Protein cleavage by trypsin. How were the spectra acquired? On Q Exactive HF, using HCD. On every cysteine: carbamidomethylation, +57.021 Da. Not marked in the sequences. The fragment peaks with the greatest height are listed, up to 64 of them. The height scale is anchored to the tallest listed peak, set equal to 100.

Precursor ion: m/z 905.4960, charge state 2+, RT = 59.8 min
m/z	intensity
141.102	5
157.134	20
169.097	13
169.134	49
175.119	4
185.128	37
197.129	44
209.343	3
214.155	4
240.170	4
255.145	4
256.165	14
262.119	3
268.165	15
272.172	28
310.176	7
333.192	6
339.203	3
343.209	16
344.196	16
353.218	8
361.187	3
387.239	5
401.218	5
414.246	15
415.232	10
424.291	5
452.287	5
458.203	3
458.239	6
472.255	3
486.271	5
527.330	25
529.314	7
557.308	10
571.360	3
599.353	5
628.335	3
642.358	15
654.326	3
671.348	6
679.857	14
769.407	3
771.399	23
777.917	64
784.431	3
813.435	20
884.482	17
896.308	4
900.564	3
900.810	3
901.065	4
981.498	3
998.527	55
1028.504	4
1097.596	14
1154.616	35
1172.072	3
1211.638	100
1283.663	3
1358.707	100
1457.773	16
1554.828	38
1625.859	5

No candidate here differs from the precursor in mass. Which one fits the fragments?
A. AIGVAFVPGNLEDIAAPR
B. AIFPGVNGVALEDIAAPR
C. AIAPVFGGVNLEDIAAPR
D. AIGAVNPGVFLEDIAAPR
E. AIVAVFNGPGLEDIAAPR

Option C: AIAPVFGGVNLEDIAAPR.

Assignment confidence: very high
Assignments:
- y13, 1358.707
- y12, 1211.638
- y15^2+, 777.917
- y9, 998.527
- int. PV-CO, 169.134
- int. PV, 197.129
- y15, 1554.828
- b2, 185.128
- y11, 1154.616
- y2, 272.172
- y5, 527.330
- y7, 771.399
- a2, 157.134
- y16^2+, 813.435
- y8, 884.482
- int. PVF, 344.196
- y14, 1457.773
- y3, 343.209
- y4, 414.246
- int. APV, 268.165
- y6, 642.358
- y10, 1097.596
- b3, 256.165
- y13^2+, 679.857
- int. AP, 169.097
- int. PVFGGV, 557.308
- int. APVF, 415.232
- b4, 353.218
- y13-NH3^2+, 671.348
- int. PVFGG, 458.239
- int. PVFG, 401.218
- y16, 1625.859
- b5, 452.287
- b6, 599.353
- a5, 424.291
- int. AP-CO, 141.102
- y1, 175.119
- y2-NH3, 255.145
- a6, 571.360
- int. VFGG, 361.187
- y15-NH3^2+, 769.407
- b13, 1283.663
- y9-NH3, 981.498
- int. FGG, 262.119